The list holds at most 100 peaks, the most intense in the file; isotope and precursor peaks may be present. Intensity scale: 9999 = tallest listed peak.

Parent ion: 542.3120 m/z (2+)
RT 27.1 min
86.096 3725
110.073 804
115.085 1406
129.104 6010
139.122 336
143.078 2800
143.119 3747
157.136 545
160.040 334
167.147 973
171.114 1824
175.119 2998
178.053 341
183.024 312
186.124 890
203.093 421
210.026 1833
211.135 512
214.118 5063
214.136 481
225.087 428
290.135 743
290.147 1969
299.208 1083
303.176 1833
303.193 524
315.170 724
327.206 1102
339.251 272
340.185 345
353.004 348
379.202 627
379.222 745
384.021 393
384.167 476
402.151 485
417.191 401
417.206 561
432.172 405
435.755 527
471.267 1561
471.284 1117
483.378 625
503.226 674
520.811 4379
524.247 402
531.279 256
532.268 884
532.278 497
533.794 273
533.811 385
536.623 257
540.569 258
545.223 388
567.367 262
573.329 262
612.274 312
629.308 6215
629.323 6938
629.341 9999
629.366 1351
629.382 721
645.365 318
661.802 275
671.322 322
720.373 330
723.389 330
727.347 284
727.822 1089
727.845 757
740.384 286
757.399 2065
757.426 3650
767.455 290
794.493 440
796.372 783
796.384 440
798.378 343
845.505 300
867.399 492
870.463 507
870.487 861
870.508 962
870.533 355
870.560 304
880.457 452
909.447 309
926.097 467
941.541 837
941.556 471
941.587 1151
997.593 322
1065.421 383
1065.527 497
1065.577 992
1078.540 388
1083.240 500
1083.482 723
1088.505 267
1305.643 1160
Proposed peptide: (carb)-VAIKPLEDR
How sure: highly likely
Next best: none in contention
Mods: carbamylation on the N-terminus | Monoisotopic mass: 1082.6084 Da | Precursor mass error: +1.0 ppm | Share of listed intensity explained: 31% | Bonds covered: 7 of 8 | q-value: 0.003 | Protein: Co-chaperonin GroES (groES, A0A2U8NMM5) | Protein positions: 8-16 | Organism: Streptomyces globisporus | Observed mass: 1082.609 Da
Peak assignments: 86.10 L/I immonium, 115.09 a1, 175.12 y1, 186.12 a2, 214.12 b2, 290.15 y2, 299.21 a3, 315.17 y5 2+, 327.21 b3, 340.19 int PLE, 435.76 y7 2+, 471.27 y8 2+, 532.27 y4, 533.79 precursor-NH3 2+, 629.32 y5, 740.38 y6-NH3, 757.43 y6, 870.51 y7, 941.54 y8

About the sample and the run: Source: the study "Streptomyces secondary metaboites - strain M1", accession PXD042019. Sample origin: Streptomyces globisporus. Mycelium sonicated in ammonium bicarbonate, TCA/acetone precipitation, reduction, alkylation, trypsin/Lys-C digestion; microflow C18 LC (90 min gradient) on TripleTOF 5600, positive ESI, data-dependent acquisition. Experimental condition: strain: M1 (rhizosphere isolate); material: mycelium (intracellular proteins); time: 3 days; extract: tryptic/Lys-C peptides of TCA-precipitated protein. Protein digestion was performed with trypsin. Measured on TripleTOF 5600.